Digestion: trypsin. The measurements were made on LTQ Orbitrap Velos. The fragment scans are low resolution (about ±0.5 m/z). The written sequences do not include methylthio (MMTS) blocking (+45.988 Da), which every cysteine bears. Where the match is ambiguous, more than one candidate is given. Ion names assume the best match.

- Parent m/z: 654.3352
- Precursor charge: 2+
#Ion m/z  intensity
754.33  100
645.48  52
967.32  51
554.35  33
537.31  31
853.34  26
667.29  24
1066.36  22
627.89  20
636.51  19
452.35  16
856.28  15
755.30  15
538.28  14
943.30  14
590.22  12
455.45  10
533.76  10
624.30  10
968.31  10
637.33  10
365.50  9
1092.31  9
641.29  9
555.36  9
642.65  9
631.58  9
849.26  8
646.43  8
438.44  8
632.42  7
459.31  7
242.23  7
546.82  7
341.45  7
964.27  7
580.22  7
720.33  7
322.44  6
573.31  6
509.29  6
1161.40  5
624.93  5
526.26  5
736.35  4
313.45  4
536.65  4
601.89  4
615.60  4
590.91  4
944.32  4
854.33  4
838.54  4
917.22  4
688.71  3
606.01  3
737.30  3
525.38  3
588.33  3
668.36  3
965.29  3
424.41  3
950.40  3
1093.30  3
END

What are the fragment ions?
242.23: b3, 452.35: y4, 455.45: b5, 526.26: a6, 533.76: y10++, 537.31: b6-NH3, 538.28: b6-NH3 isotope, 554.35: b6, 555.36: b6 isotope, 580.22: y5, 590.22: y11++, 624.30: b7-NH3, 641.29: b7, 645.48: p-H2O++, 667.29: y6, 668.36: y6 isotope, 736.35: y7-H2O, 754.33: y7, 755.30: y7 isotope, 838.54: b9-H2O, 853.34: y8, 854.33: y8 isotope, 856.28: b9, 943.30: b10, 944.32: b10 isotope, 950.40: y9-NH3, 967.32: y9, 968.31: y9 isotope, 1066.36: y10

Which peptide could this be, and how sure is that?
GAIVNVSSQSSMK - near certain

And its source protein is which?
L-xylulose reductase (BEMITA_LOCUS5853, A0A9P0A881), residues 128 to 140.

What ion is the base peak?
m/z 754.33, ion y7, the last 7 residues (SSQSSMK), charge 1+.

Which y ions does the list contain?
y4, y5, y6, y7, y8, y9, y10 and y11.